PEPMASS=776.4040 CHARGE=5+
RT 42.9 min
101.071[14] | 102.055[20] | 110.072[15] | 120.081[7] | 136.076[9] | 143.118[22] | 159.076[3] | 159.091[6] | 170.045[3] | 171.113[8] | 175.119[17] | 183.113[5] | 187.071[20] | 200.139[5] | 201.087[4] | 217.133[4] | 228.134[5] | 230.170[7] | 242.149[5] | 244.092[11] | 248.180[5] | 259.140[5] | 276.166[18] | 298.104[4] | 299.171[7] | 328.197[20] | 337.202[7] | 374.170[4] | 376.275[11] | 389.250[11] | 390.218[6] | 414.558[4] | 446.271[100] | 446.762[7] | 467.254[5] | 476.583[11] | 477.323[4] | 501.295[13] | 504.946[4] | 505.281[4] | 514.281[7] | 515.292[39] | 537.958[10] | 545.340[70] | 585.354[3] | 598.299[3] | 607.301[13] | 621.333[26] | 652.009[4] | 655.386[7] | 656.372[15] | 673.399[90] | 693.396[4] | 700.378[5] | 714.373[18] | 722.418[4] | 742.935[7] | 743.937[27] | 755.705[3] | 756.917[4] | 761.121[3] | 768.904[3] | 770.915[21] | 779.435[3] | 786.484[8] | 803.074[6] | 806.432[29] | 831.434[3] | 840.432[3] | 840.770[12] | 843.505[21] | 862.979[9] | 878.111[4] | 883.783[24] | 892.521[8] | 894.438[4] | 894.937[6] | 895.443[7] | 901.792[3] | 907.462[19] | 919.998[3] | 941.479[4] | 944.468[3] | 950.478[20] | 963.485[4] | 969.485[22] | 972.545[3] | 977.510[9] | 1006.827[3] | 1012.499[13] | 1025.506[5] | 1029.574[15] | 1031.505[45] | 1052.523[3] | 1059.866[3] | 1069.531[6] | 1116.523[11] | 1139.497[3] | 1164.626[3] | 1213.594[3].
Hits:
#1 (+229.16)-GLNAHGIHPDWIALNN(+0.98)GTTHGLEAEGEGIQVGLTR | tentative, 50%
Annotation: imm Q = 101.071, imm E = 102.055, imm H = 110.072, internal GI-CO = 143.118, internal GT = 159.076, imm W = 159.091, internal GI = 171.113, y1 = 175.119, internal EG = 187.071, internal LN-CO = 200.139, internal EA = 201.087, internal LN = 228.134, cleaved tag = 230.170, internal IQ = 242.149, internal GEG = 244.092, y2-NH3 = 259.140, y2 = 276.166, internal LNA = 299.171, y6-H2O^2+ = 328.197, y6^2+ = 337.202, y3 = 389.250, b6^2+ = 390.218, b10^3+ = 414.558, y4 = 446.271, b7^2+ = 446.762, b11^3+ = 476.583, b12^3+ = 514.281, b8^2+ = 515.292, b13^3+ = 537.958, y5 = 545.340, b4 = 585.354, b10^2+ = 621.333, b16^3+ = 652.009, y6-H2O = 655.386, y6-NH3 = 656.372, y6 = 673.399, b11^2+ = 714.373, b5 = 722.418, b12^2+ = 770.915, b6 = 779.435, y7 = 786.484, b21^3+ = 803.074, b13^2+ = 806.432, b22^3+ = 840.770, y8 = 843.505, b14^2+ = 862.979, b23^3+ = 883.783, b7 = 892.521, b24^3+ = 907.462, b15^2+ = 919.998, b25^3+ = 950.478, b26^3+ = 969.485, y9 = 972.545, b16^2+ = 977.510, b27^3+ = 1012.499, b8 = 1029.574, b28^3+ = 1031.505

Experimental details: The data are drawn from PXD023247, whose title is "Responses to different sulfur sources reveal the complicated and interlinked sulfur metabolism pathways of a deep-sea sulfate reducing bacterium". Organism of origin: Oceanidesulfovibrio marinus. Sample conditions: run type: fraction series; strain: CS1; material: cells. enzyme=trypsin. Fragment spectra were generated by HCD and measured on Q Exactive Plus.